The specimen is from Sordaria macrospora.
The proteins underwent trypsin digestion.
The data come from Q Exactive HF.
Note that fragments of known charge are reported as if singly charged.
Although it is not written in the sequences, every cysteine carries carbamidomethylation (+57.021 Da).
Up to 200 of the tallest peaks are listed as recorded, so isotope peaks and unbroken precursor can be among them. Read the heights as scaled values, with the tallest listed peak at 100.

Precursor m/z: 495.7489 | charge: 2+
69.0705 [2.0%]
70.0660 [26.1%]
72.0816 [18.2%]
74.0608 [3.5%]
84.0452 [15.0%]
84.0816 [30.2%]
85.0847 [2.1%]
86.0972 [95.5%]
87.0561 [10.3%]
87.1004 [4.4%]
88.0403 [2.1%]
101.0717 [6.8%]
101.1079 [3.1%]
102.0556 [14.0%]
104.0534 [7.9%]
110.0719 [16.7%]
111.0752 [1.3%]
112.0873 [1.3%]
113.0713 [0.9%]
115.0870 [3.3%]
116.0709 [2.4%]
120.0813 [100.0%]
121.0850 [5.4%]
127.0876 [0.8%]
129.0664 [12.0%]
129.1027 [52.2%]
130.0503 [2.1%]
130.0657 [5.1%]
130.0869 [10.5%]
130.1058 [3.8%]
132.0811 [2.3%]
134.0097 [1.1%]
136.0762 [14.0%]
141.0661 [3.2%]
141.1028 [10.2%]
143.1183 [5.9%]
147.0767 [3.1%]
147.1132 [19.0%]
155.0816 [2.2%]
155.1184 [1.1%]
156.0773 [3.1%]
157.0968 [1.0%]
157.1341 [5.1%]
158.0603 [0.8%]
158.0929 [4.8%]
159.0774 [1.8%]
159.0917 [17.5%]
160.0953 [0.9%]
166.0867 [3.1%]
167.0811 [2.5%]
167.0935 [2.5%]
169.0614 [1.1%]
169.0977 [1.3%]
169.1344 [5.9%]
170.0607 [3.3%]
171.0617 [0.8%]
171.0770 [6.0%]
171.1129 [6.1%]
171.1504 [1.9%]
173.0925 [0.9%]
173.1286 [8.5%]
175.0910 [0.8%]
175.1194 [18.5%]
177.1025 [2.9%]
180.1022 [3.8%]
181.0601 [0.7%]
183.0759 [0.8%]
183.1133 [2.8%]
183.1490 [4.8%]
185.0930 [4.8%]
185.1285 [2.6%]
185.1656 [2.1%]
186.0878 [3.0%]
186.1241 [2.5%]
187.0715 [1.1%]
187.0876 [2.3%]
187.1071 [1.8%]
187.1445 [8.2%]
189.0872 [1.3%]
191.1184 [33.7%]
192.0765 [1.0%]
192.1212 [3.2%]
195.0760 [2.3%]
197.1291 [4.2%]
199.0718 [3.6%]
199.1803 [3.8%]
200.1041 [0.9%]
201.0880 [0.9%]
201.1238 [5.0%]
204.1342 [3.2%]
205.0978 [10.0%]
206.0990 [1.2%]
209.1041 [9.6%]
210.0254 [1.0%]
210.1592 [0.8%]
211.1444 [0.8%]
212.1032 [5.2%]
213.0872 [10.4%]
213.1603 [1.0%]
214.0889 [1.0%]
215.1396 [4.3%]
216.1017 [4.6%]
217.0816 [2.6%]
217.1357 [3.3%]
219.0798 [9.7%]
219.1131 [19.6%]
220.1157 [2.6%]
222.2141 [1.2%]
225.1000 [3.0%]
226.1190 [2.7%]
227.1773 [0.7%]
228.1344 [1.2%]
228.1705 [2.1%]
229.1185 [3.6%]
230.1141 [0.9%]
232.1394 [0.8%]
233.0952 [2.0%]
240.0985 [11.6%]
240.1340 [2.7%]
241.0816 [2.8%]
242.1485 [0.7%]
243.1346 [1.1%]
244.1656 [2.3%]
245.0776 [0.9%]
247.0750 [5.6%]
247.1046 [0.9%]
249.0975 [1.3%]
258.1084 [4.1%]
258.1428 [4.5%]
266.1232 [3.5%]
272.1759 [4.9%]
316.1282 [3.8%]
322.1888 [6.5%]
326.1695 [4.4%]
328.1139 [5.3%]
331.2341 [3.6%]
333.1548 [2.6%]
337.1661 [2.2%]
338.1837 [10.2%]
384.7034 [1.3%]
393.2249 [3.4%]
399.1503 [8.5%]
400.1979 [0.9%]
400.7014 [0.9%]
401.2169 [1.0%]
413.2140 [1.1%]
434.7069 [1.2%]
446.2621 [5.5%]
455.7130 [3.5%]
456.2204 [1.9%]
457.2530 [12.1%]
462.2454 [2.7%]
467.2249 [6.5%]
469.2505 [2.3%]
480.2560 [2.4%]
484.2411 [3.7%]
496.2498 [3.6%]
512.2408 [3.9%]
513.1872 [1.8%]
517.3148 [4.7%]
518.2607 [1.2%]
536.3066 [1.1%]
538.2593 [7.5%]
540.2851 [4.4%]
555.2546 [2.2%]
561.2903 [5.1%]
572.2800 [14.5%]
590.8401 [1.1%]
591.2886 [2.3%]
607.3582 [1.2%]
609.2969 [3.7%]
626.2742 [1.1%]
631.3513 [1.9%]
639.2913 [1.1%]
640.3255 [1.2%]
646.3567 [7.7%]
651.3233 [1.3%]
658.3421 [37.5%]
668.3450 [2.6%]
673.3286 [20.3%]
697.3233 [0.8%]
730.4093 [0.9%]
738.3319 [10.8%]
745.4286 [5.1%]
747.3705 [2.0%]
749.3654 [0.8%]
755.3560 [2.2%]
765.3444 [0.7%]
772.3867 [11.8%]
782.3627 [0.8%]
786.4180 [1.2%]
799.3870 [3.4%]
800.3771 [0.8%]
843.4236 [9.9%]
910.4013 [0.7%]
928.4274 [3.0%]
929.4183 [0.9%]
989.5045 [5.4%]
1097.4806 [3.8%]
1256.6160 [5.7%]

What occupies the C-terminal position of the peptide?
Lysine, K.

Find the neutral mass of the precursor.
Using (m/z − 1.00728) × 2, the mass is 989.483 Da.

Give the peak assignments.
147.1132: y1 +K
331.2341: y3 +AL
446.2621: y4 +D
561.2903: y5 +D
658.3421: y6 +P
772.3867: y7 +N
843.4236: y8 +A
219.1131: b2 +FA
333.1548: b3 +N
129.1027: y1-H2O
130.0869: y1-NH3
640.3255: y6-H2O
755.3560: y7-NH3
413.2140: y8-H2O++
316.1282: b3-NH3
191.1184: a2
328.1139: int(PDD)
399.1503: int(PDDA)
70.0660: imm. P
84.0816: imm. K-NH3
86.0972: imm. L/I
87.0561: imm. N
88.0403: imm. D
101.1079: imm. K
120.0813: imm. F
85.0847: imm. K-NH3 13C
87.1004: imm. L/I 13C
121.0850: imm. F 13C
192.1212: a2 13C
220.1157: b2 13C

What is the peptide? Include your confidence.
#1 FANPDDALK 99%

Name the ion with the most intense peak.
The peak at m/z 120.0813 is the ion imm. F, which here means the immonium ion of phenylalanine.

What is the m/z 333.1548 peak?
That peak, m/z 333.1548, is b3: the first 3 residues (FAN), charge 1+.

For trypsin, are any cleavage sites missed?
None present.